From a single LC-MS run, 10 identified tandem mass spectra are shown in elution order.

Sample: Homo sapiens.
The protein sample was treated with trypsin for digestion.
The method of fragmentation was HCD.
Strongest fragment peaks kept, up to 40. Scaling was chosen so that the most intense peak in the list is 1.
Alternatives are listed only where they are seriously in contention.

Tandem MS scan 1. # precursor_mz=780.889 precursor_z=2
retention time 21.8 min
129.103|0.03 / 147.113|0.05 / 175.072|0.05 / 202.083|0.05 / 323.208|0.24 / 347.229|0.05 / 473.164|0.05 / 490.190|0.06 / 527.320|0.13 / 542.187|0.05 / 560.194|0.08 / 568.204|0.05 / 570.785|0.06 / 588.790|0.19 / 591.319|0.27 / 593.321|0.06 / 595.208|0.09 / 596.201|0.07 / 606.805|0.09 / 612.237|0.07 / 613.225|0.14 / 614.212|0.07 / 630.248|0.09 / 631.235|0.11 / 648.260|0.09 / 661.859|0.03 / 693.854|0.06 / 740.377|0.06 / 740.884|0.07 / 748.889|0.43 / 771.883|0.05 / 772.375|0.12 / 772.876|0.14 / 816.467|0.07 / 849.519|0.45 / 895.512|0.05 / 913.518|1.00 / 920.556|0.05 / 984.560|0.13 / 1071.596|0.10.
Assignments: 147.113 is y1, 347.229 is y3, 591.319 is y5, 816.467 is y7, 913.518 is y8, 984.560 is y9, 1071.596 is y10, 593.321 is y11 2+, 693.854 is y13 2+, 175.072 is b2, 490.190 is b5, 648.260 is b7, 129.103 is y1-H2O, 527.320 is y5-CH4SO, 849.519 is y8-CH4SO, 895.512 is y8-H2O, 920.556 is y9-CH4SO, 661.859 is y13-CH4SO 2+, 473.164 is b5-NH3, 560.194 is b6-NH3, 630.248 is b7-H2O, 631.235 is b7-NH3, 748.889 is p-CH4SO 2+, 771.883 is p-H2O 2+, 772.375 is p-NH3 2+, 202.083 is internal SN, 323.208 is internal PPK, 772.876 is p-NH3 2+ isotope
Ranking:
  SSSNNSAPPKPM(+15.99)SLK 0.99
PTMs: oxidation on M12
Theoretical neutral mass: 1559.7614 Da
Taxon: Homo sapiens
Neutral mass: 1559.763 Da
Residues whose order the peaks leave open: S3-N4, P9-K10, P11-M12, S13-L14

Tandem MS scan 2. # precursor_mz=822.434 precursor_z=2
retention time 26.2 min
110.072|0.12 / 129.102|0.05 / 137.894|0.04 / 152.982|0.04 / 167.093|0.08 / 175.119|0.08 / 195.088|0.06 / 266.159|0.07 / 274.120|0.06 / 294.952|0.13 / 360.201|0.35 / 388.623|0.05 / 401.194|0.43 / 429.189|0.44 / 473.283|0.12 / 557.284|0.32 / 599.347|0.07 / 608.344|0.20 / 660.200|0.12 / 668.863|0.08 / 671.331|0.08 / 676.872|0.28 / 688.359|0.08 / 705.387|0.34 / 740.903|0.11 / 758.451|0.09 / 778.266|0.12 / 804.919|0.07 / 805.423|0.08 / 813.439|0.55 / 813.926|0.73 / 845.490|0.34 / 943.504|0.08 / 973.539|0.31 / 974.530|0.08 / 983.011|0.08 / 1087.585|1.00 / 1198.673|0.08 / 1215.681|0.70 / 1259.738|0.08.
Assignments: 175.119 is y1, 360.201 is y3, 473.283 is y4, 758.451 is y7, 845.490 is y8, 973.539 is y9, 1087.585 is y10, 1215.681 is y11, 608.344 is y11 2+, 676.872 is y12 2+, 705.387 is y13 2+, 740.903 is y14 2+, 429.189 is b4, 557.284 is b5, 671.331 is b6, 274.120 is b3-H2O, 401.194 is a4, 813.926 is p-NH3 2+, 167.093 is internal GH-CO, 195.088 is internal GH, 266.159 is internal HK, 110.072 is immonium H
Ranking:
  YAGHKNQSATLLGQR 0.99
PTMs: none
Theoretical neutral mass: 1642.8540 Da
Taxon: Homo sapiens
Neutral mass: 1642.853 Da
Residues whose order the peaks leave open: A9-L11, G13-Q14

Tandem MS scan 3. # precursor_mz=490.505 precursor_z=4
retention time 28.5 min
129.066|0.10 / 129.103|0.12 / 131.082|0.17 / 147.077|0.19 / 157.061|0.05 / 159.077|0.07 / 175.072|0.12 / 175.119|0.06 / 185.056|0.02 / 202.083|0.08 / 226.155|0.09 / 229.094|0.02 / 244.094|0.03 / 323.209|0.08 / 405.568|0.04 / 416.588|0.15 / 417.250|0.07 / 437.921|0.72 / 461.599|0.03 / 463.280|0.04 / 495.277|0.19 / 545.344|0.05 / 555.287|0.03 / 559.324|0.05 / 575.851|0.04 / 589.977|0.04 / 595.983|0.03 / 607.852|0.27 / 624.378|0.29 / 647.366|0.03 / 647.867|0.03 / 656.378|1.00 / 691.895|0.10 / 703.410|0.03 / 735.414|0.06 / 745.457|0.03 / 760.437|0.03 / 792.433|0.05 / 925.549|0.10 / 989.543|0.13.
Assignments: 175.119 is y1, 417.250 is y3, 545.344 is y4, 745.457 is y6, 989.543 is y8, 495.277 is y8 2+, 559.324 is y9 2+, 607.852 is y10 2+, 405.568 is y10 3+, 656.378 is y11 2+, 437.921 is y11 3+, 691.895 is y12 2+, 461.599 is y12 3+, 735.414 is y13 2+, 792.433 is y14 2+, 175.072 is b2, 925.549 is y8-CH4SO, 463.280 is y8-CH4SO 2+, 575.851 is y10-CH4SO 2+, 624.378 is y11-CH4SO 2+, 647.366 is y11-H2O 2+, 647.867 is y11-NH3 2+, 703.410 is y13-CH4SO 2+, 760.437 is y14-CH4SO 2+, 157.061 is b2-H2O, 244.094 is b3-H2O, 147.077 is a2, 131.082 is internal SA-CO, 159.077 is internal SA, 202.083 is internal SN, 226.155 is internal PK, 229.094 is internal NN, 323.209 is internal PPK
Ranking:
  SSSNNSAPPKPM(+15.99)SLKIER 0.99
PTMs: oxidation on M12
Theoretical neutral mass: 1957.9891 Da
Taxon: Homo sapiens
Neutral mass: 1957.991 Da
Residues whose order the peaks leave open: S3-N4, P11-M12, S13-L14, I16-E17

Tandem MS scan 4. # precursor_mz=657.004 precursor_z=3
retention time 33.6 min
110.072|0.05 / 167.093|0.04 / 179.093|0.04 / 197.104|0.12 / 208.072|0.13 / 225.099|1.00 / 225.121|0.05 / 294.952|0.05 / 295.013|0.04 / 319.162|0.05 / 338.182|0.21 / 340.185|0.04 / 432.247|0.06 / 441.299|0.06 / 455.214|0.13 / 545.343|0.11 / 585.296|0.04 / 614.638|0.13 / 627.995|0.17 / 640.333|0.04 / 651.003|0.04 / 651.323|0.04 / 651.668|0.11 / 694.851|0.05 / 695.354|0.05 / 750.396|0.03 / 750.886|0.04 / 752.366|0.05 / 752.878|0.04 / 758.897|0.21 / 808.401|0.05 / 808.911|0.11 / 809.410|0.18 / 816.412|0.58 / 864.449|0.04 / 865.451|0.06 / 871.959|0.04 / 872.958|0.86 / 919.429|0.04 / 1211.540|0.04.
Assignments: 545.343 is y4, 758.897 is y12 2+, 816.412 is y13 2+, 872.958 is y14 2+, 627.995 is y15 3+, 225.099 is b2, 338.182 is b3, 750.396 is y12-NH3 2+, 864.449 is y14-NH3 2+, 197.104 is a2, 651.003 is p-H2O 3+, 651.323 is p-NH3 3+, 110.072 is immonium H
Ranking:
  SHIDALREQNMELREK 0.90
PTMs: none
Theoretical neutral mass: 1967.9847 Da
Taxon: Homo sapiens
Neutral mass: 1967.990 Da
Residues whose order the peaks leave open: A5-E12, L13-K16

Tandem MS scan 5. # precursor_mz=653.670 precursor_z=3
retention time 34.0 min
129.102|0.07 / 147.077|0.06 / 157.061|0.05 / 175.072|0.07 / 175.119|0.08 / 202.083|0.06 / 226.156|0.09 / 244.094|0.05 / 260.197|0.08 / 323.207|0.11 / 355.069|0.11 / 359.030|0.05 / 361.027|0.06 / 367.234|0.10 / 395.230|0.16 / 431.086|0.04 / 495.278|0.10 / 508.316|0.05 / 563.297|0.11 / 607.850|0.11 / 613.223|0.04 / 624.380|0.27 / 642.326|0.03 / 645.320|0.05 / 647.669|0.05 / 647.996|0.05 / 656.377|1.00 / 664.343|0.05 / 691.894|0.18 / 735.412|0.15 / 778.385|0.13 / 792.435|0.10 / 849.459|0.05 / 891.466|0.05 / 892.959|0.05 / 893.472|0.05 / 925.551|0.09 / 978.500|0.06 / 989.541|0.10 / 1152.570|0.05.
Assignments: 175.119 is y1, 989.541 is y8, 495.278 is y8 2+, 607.850 is y10 2+, 656.377 is y11 2+, 691.894 is y12 2+, 735.412 is y13 2+, 792.435 is y14 2+, 849.459 is y15 2+, 175.072 is b2, 892.959 is b17 2+, 925.551 is y8-CH4SO, 624.380 is y11-CH4SO 2+, 157.061 is b2-H2O, 244.094 is b3-H2O, 147.077 is a2, 647.669 is p-H2O 3+, 647.996 is p-NH3 3+, 202.083 is internal SN, 226.156 is internal PK, 323.207 is internal PPK
Ranking:
  SSSNNSAPPKPM(+15.99)SLKIER 0.99
PTMs: oxidation on M12
Theoretical neutral mass: 1957.9891 Da
Taxon: Homo sapiens
Neutral mass: 1957.988 Da
Residues whose order the peaks leave open: P9-K10, P11-E17

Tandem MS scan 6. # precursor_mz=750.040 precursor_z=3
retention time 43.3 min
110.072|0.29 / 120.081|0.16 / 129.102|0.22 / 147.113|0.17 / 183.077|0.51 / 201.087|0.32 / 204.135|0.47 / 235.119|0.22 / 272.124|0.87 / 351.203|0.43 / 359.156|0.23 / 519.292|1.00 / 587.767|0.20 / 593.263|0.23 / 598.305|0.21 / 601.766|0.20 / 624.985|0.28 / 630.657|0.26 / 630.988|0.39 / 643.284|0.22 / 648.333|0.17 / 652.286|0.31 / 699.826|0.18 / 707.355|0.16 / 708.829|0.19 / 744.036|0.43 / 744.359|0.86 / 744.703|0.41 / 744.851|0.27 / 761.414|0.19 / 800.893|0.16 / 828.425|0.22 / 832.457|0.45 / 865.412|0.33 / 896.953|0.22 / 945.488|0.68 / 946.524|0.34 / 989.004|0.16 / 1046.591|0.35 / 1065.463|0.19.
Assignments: 147.113 is y1, 204.135 is y2, 351.203 is y3, 519.292 is y5, 648.333 is y6, 761.414 is y7, 832.457 is y8, 1046.591 is y10, 828.425 is y16 2+, 896.953 is y17 2+, 945.488 is y18 2+, 989.004 is y19 2+, 201.087 is b2, 272.124 is b3, 359.156 is b4, 593.263 is b6, 1065.463 is b11, 601.766 is b12 2+, 652.286 is b13 2+, 708.829 is b14 2+, 800.893 is b16 2+, 865.412 is b17 2+, 129.102 is y1-H2O, 183.077 is b2-H2O, 643.284 is b13-H2O 2+, 699.826 is b14-H2O 2+, 744.036 is p-H2O 3+, 235.119 is internal PH, 110.072 is immonium H, 120.081 is immonium F
Ranking:
  (+42.01)-SAASPHAGQESHTLALEPAFGK 0.99
PTMs: acetylation on the N-terminus
Theoretical neutral mass: 2247.0920 Da
Taxon: Homo sapiens
Neutral mass: 2247.098 Da
Residues whose order the peaks leave open: S1-A2, A7-S11, P18-A19

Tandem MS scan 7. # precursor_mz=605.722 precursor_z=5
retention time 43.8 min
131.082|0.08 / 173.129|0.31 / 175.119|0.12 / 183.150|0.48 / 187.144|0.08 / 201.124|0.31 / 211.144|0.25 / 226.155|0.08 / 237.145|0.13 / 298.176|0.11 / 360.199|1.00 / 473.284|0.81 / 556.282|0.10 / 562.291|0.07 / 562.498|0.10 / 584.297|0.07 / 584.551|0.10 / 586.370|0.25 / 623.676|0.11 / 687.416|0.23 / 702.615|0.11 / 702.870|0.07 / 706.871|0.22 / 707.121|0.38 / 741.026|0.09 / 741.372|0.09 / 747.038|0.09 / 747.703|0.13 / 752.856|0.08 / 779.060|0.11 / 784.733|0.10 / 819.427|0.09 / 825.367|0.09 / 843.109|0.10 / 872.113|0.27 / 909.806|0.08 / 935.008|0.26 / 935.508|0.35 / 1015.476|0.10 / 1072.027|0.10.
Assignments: 175.119 is y1, 360.199 is y3, 473.284 is y4, 237.145 is y4 2+, 586.370 is y5, 687.416 is y6, 935.008 is y17 2+, 623.676 is y17 3+, 819.427 is y22 3+, 843.109 is y23 3+, 872.113 is y24 3+, 909.806 is y25 3+, 201.124 is b2, 298.176 is b3, 173.129 is a2, 183.150 is internal PL-CO, 211.144 is internal PL, 226.155 is internal PK, 935.508 is y17 2+ isotope
Ranking:
  ISPLSADEETIPKYAGHKNQSATLLGQR 0.90
PTMs: none
Theoretical neutral mass: 3023.5676 Da
Taxon: Homo sapiens
Neutral mass: 3023.574 Da
Residues whose order the peaks leave open: I1-S2, D7-I11, P12-A22, G26-Q27

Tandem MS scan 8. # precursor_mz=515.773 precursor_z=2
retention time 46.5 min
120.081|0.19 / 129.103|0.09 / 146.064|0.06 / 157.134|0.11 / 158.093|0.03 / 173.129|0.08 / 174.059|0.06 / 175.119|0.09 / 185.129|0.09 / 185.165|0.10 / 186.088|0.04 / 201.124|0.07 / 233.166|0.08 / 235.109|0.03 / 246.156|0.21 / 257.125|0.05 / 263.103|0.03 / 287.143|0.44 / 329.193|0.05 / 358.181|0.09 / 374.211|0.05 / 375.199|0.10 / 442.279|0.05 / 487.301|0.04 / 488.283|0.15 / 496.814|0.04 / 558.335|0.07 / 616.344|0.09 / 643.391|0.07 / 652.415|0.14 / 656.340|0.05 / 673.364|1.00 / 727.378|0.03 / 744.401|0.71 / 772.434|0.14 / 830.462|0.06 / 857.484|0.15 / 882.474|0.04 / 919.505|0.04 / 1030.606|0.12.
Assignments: 175.119 is y1, 246.156 is y2, 375.199 is y3, 488.283 is y4, 616.344 is y5, 673.364 is y6, 744.401 is y7, 857.484 is y8, 174.059 is b1, 287.143 is b2, 358.181 is b3, 656.340 is b6, 158.093 is y1-NH3, 727.378 is y7-NH3, 146.064 is a1, 157.134 is internal LA-CO, 185.129 is internal LA, 186.088 is internal GQ, 257.125 is internal AGQ
Ranking:
  (+42.01)-MLAGQLEAR 0.99
PTMs: acetylation on the N-terminus
Theoretical neutral mass: 1029.5277 Da
Taxon: Homo sapiens
Neutral mass: 1029.531 Da
Residues whose order the peaks leave open: none

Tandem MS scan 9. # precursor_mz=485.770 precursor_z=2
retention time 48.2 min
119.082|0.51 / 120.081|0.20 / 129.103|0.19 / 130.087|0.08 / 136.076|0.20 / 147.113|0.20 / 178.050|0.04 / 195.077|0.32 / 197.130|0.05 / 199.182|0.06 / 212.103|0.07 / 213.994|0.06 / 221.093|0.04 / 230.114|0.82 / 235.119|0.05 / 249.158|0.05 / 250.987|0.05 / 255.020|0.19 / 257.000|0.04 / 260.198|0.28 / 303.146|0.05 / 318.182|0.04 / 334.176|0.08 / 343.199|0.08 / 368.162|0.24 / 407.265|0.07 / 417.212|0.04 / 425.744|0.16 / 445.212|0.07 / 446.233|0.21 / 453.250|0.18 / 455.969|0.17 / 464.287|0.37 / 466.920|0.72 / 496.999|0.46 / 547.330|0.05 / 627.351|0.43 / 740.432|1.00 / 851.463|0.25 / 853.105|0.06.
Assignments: 147.113 is y1, 260.198 is y2, 407.265 is y3, 464.287 is y4, 627.351 is y5, 740.432 is y6, 230.114 is b2, 343.199 is b3, 129.103 is y1-H2O, 130.087 is y1-NH3, 851.463 is y7-NH3, 212.103 is b2-H2O, 221.093 is internal YG, 318.182 is internal GFL, 334.176 is internal LYG, 368.162 is internal YGF, 120.081 is immonium F, 136.076 is immonium Y
Ranking:
  TQLYGFLK as its M+1 isotope 0.90
PTMs: none
Theoretical neutral mass: 968.5331 Da
Taxon: Homo sapiens
Neutral mass: 969.525 Da (M+1 peak)
Residues whose order the peaks leave open: T1-Q2

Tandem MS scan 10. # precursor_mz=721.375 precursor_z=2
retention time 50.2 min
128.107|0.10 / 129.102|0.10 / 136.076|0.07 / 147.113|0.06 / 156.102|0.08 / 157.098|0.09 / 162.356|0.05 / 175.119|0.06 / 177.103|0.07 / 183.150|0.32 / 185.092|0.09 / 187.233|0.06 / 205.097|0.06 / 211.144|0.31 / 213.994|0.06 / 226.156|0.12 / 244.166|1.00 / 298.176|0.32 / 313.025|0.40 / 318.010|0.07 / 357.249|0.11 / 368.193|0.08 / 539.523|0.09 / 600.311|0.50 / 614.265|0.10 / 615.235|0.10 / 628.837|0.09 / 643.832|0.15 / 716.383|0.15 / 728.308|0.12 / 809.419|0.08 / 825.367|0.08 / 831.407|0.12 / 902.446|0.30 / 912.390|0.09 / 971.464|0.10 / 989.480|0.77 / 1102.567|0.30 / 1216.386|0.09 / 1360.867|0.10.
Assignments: 147.113 is y1, 244.166 is y2, 357.249 is y3, 716.383 is y6, 831.407 is y7, 902.446 is y8, 989.480 is y9, 1102.567 is y10, 600.311 is y11 2+, 643.832 is y12 2+, 156.102 is b1, 129.102 is y1-H2O, 226.156 is y2-H2O, 971.464 is y9-H2O, 128.107 is a1, 157.098 is internal SP-CO, 183.150 is internal PL-CO, 185.092 is internal SP, 211.144 is internal PL, 298.176 is internal SPL
Ranking:
  (+42.01)-ISPLSADEETIPK 0.99
PTMs: acetylation on the N-terminus
Theoretical neutral mass: 1440.7348 Da
Taxon: Homo sapiens
Neutral mass: 1440.735 Da
Residues whose order the peaks leave open: E8-T10